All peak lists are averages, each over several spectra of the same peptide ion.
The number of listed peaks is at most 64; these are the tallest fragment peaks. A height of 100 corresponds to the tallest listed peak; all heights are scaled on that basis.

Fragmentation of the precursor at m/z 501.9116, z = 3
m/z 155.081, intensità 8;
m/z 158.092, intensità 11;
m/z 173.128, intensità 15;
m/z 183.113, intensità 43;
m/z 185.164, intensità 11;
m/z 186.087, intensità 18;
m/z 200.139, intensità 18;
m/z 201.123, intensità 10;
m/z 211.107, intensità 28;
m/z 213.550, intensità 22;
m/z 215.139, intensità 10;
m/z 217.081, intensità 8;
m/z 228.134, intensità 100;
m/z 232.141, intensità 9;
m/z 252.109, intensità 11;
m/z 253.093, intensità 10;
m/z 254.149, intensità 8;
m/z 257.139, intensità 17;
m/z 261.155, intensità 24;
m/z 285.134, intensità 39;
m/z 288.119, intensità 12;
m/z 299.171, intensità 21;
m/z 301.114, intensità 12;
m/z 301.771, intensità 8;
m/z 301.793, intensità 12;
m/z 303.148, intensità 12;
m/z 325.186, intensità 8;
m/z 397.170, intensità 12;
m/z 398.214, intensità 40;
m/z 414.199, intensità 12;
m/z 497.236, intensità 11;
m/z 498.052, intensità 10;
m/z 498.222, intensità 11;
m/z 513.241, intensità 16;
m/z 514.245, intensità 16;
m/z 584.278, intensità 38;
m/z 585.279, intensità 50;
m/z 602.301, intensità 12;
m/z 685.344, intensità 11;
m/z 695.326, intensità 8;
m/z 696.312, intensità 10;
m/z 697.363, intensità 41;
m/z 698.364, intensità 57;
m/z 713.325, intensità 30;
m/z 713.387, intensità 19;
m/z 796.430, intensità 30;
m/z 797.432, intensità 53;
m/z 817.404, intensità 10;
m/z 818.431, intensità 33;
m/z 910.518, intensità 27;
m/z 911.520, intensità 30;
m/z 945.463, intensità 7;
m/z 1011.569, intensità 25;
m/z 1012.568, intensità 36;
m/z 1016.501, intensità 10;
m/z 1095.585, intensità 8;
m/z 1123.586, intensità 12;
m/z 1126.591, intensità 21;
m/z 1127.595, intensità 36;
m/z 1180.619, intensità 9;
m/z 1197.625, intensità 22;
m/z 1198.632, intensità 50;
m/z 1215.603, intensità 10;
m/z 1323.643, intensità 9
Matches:
1) LNADT[Phospho]LVIADHNK (high)
Elemental formula: C61H103N18O24P
Explained intensity: 30%
Bonds covered: 9 of 12
Taxon: Escherichia coli
Order not fixed by the main ion series: L1-N2, T5-L6, N12-K13
Fragment annotation: 228.13 b_2; 697.36 y_6; 398.21 y_3; 584.28 y_5; 796.43 y_7; 211.11 b_2-NH3; 261.16 y_2; 299.17 b_3; 200.14 a_2; 513.24 y_4; 301.11 internal-NAD; 414.20 b_4; 397.17 b_4-NH3; 497.24 b_5-H3PO4

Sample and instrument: Derived from Escherichia coli. Fragmentation = HCD.